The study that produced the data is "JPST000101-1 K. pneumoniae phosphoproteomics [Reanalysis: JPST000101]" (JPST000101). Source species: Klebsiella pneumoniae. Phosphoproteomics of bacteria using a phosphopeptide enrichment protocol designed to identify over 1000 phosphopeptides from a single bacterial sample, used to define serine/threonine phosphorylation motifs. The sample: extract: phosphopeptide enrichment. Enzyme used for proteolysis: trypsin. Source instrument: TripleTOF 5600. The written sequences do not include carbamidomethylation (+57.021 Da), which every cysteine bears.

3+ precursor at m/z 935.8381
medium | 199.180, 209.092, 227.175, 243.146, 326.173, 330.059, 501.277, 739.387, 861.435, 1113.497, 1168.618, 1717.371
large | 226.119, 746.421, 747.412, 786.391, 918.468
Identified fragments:
746.421 y8
861.435 y9
918.468 y10
1168.618 y12
227.175 b2
199.180 a2
243.146 int(NK)
326.173 int(PVE)
ID: ILNKPVEELNIITCHLGN[Deamidated]GGSVSAIR, 0.60